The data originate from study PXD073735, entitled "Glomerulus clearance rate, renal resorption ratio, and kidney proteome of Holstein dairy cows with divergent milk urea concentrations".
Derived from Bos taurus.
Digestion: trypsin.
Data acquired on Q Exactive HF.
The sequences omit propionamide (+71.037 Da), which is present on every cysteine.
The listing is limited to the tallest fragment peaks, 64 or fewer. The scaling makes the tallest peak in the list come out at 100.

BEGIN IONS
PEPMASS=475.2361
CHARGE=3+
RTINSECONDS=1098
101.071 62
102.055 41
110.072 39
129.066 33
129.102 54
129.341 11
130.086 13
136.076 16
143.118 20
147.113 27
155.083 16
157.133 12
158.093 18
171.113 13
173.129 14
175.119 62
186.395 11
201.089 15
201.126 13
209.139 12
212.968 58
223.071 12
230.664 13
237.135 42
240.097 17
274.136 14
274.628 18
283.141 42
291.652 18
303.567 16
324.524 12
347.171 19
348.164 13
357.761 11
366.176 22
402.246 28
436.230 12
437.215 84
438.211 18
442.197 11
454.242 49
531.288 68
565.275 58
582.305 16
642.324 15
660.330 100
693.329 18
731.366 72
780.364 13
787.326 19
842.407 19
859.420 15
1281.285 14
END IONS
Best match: HVEAQQAEENIR
How sure: 99%
Monoisotopic mass: 1422.6852 Da
Precursor mass error: +0.9 ppm
Intensity explained: 63%
Bond coverage: 9 of 11
Protein match: Solute carrier family 12 member 7 (SLC12A7, A0AAA9SNA1)
Location: 809-820
Neutral mass: 1422.686 Da
Order not shown by the fragments: H1-V2, N10-I11
Peak identities:
y1	175.119
y3	402.246
y4	531.288
y5	660.330
y6	731.366
y7	859.420
b2	237.135
b3	366.176
b4	437.215
b5	565.275
b5^2	283.141
b6	693.329
b6^2	347.171
y1-17	158.093
y5-18	642.324
y7-17	842.407
b3-18	348.164
b5-18^2	274.136
b5-17^2	274.628
b8-18^2	438.211
a2	209.139
internal-EA	201.089
imm Q	101.071
imm E	102.055
imm H	110.072